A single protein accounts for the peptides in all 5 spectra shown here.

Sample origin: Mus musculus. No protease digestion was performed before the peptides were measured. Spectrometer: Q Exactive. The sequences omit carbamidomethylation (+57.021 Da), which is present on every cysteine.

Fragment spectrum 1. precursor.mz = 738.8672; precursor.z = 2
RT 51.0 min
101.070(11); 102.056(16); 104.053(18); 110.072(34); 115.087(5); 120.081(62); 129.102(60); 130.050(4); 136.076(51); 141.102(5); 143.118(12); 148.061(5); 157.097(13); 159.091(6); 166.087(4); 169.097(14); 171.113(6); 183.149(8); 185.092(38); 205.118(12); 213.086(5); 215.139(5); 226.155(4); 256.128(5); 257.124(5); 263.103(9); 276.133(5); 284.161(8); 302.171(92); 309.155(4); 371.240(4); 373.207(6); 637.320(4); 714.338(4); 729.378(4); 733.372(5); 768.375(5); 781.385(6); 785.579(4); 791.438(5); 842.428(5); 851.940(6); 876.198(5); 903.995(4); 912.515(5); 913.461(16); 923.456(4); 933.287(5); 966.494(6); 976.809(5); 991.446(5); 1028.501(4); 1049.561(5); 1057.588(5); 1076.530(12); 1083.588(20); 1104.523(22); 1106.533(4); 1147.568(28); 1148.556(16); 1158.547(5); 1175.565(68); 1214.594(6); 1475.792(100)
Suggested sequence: FDMGNNRVGLAPSV (99%)
Annotation: y3 302.171, b11 1175.565, immonium F 120.081, a11 1147.568, b10 1104.523, y11 1083.588, immonium M 104.053, a10 1076.530, y2 205.118, b2 263.103, y3-H2O 284.161, y4 373.207, int. APS 256.128, b11-NH3 1158.547, y9 912.515, b9 991.446

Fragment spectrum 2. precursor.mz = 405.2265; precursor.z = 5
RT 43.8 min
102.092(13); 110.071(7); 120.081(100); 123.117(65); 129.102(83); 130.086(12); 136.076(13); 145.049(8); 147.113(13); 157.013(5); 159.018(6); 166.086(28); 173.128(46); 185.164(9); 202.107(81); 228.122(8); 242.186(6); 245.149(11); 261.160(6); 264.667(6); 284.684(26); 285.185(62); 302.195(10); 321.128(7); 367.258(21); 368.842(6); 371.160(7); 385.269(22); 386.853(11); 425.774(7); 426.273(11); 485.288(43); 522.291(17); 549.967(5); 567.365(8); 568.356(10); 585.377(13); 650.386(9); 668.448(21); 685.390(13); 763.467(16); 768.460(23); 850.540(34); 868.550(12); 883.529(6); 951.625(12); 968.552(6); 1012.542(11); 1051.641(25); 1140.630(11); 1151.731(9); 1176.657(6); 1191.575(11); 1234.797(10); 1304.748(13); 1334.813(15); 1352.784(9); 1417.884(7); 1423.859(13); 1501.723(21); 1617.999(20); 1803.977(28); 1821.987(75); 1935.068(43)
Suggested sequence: SIRETMKEQGVLKDFLK (99%)
Annotation: immonium F 120.081, y1-H2O 129.102, y15 1821.987, a2 173.128, y16 1935.068, y15-H2O 1803.977, y4 522.291, y6 763.467, y1 147.113, y11 1304.748, y1-NH3 130.086, y5 650.386, y10 1176.657, y2-H2O 242.186

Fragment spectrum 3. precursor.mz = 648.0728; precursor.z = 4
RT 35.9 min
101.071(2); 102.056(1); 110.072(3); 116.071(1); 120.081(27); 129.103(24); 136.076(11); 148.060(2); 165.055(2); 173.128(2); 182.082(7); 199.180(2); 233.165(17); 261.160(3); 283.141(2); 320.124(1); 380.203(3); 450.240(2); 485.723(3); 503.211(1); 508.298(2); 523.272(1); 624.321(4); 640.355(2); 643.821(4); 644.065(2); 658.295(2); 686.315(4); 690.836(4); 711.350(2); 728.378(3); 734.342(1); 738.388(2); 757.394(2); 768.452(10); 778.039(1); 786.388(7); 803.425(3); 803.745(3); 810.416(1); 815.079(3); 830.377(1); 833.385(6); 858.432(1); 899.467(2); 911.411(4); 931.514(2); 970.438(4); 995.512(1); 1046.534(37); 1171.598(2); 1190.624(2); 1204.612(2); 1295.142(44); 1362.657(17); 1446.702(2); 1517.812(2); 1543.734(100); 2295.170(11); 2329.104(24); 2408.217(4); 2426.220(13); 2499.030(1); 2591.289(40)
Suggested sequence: FLKNHKYDPGQKYHFGKFGDY (99%)
Annotation: y13 1543.734, prec(2+) 1295.142, b8 1046.534, immonium F 120.081, y19 2329.104, a2 233.165, immonium Y 136.076, b6 768.452, y1 182.082, y7 833.385, y8 970.438, b20 2408.217, prec-NH3(4+) 643.821, y6 686.315, y15(2+) 911.411, y8(2+) 485.723, b2 261.160, int. KNH 380.203, immonium H 110.072, b5 640.355, immonium Q 101.071, b20(2+) 1204.612, int. KNHK 508.298, int. PGQ 283.141, b7 931.514, y12 1446.702, b13(2+) 810.416, int. FGD 320.124, y18(3+) 734.342

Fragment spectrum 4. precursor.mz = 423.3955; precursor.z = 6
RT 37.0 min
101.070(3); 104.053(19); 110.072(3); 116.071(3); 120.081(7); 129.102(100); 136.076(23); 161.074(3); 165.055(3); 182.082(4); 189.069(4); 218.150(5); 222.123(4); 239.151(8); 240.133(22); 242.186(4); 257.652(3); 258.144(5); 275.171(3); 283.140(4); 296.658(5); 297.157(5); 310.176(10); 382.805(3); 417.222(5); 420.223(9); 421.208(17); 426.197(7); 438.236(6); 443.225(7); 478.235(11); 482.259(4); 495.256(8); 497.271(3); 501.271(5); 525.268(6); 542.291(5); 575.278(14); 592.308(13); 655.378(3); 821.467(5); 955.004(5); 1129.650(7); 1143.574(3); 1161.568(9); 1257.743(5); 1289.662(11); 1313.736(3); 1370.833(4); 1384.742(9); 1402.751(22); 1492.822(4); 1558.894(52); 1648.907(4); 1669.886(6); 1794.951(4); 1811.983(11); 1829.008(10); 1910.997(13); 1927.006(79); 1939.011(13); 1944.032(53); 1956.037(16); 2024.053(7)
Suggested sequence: KEQGVLKDFLKNHKYDPGQKY (99%)
Annotation: b16-NH3 1927.006, b16 1944.032, immonium Y 136.076, b2-H2O 240.133, y3-NH3 421.208, y5-NH3 575.278, y5 592.308, b15-NH3 1811.983, b15 1829.008, y2 310.176, y3-H2O 420.223, y4 495.256, b4-NH3 426.197, b17-NH3 2024.053, b4 443.225, immonium F 120.081, b5-NH3 525.268, y3 438.236, y5(2+) 296.658, b2 258.144, b5 542.291, y1 182.082, int. LK 242.186, int. PGQ 283.140, b14-NH3 1648.907, immonium H 110.072, immonium Q 101.070, b6 655.378

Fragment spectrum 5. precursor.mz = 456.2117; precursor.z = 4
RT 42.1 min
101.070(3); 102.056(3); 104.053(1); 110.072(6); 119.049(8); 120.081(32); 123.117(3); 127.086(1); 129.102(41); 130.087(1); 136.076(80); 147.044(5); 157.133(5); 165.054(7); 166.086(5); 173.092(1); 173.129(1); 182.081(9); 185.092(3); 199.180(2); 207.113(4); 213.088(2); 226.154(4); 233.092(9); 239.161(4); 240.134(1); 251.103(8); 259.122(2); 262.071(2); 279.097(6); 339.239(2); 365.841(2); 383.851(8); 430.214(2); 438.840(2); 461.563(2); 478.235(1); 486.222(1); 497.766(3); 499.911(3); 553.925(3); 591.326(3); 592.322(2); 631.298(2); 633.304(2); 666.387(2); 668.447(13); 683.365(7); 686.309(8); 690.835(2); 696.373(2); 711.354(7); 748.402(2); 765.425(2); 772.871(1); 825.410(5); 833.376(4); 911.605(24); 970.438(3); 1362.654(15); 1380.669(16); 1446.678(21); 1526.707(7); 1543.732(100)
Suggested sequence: YDPGQKYHFGKFGDY (99%)
Annotation: y13 1543.732, immonium Y 136.076, immonium F 120.081, y12 1446.678, y1 182.081, a2 251.103, y6 686.309, int. PGQKYH 711.354, y13-NH3 1526.707, b2 279.097, immonium H 110.072, y7 833.376, immonium Q 101.070, y8 970.438, int. DP-CO 185.092, int. DP 213.088, y10(2+) 631.298, b8-H2O(2+) 486.222

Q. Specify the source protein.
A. Gastricsin (Pgc, Q9D7R7).

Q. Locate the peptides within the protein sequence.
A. SIRETMKEQGVLKDFLK (28-44), KEQGVLKDFLKNHKYDPGQKY (34-54), FLKNHKYDPGQKYHFGKFGDY (42-62), YDPGQKYHFGKFGDY (48-62), FDMGNNRVGLAPSV (379-392).

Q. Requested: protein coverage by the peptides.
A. covered=49; length=392 residues; coverage=12%